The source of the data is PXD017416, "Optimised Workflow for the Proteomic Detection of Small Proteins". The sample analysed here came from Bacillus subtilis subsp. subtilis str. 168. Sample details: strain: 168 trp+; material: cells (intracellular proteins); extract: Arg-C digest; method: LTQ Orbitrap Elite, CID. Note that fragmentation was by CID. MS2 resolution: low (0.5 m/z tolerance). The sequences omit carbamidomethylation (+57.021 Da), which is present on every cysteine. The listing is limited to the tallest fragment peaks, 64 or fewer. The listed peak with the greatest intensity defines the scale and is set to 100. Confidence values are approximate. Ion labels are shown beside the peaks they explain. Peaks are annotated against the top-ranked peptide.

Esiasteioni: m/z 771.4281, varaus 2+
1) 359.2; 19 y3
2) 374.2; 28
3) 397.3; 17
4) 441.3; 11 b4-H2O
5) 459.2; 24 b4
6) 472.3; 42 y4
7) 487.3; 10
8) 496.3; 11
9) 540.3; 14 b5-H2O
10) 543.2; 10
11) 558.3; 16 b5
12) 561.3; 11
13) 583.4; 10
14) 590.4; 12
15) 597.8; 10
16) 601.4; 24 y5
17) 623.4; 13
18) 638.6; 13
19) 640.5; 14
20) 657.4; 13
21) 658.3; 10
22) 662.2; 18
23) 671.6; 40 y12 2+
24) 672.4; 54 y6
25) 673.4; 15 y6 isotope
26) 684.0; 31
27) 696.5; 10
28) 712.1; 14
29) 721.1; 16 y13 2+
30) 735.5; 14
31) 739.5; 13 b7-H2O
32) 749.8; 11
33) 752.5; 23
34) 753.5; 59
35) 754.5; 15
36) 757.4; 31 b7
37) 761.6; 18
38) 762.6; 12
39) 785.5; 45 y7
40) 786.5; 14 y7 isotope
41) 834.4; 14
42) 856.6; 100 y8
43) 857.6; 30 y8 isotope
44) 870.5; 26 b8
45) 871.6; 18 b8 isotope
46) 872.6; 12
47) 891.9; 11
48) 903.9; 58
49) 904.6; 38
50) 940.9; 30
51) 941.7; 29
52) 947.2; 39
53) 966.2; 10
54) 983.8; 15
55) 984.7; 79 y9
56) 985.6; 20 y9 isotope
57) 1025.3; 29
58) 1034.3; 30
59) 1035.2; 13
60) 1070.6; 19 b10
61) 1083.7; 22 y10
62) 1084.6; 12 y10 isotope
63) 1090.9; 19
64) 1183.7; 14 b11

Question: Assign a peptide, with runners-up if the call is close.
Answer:
- TVEEVKALAELPSR (confidence 99%)

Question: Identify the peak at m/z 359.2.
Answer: m/z: 359.2 | Ion: y3 | Description: the last 3 residues (PSR), charge 1+

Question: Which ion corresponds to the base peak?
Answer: The peak at m/z 856.6 belongs to y8, i.e. the last 8 residues (ALAELPSR), charge 1+.

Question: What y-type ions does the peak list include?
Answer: y3, y4, y5, y6, y7, y8, y9, y10, y12 and y13.